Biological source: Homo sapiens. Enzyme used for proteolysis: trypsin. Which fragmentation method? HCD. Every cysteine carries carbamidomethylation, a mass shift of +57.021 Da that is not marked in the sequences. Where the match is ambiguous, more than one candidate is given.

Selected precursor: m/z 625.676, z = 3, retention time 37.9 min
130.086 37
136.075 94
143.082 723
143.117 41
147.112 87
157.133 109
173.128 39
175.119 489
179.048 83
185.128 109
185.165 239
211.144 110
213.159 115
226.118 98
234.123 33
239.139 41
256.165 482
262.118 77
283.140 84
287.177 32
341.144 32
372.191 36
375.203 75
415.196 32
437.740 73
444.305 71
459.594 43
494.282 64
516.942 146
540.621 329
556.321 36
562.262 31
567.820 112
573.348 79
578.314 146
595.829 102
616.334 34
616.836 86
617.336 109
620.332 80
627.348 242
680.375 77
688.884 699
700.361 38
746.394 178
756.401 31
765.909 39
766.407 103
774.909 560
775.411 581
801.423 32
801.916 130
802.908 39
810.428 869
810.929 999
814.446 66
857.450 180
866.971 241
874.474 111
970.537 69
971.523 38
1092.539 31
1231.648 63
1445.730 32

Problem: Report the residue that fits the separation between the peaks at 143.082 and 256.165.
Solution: The peaks are 113.083 apart, matching leucine or isoleucine (L/I) with residue mass 113.084.

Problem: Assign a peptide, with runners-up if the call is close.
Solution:
  [Carbamyl]-VLAGDKNFITAEELRR | almost certain

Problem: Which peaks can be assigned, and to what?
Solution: 810.929 y14++ isotope; 810.428 y14++; 143.082 b1; 688.884 y11++; 775.411 y13++ isotope; 774.909 y13++; 175.119 y1; 256.165 b2; 540.621 y14+++; 627.348 b6; 866.971 y15++; 857.450 y7-NH3; 746.394 y12++; 578.314 b11-H2O++; 516.942 y13+++; 801.916 y14-NH3++; 567.820 y9++; 874.474 y7; 157.133 internal-LA-CO; 185.128 internal-LA; 573.348 y4; 262.118 internal-NF; 680.375 y11-NH3++; 375.203 internal-NFI; 437.740 y7++; 444.305 y3; 970.537 y8-NH3; 494.282 y8++; 1231.648 y10-NH3; 765.909 y13-H2O++; 556.321 y4-NH3; 234.123 internal-NF-CO; 287.177 y4++; 415.196 internal-GDKN; 801.423 y14-H2O++; 756.401 y6-NH3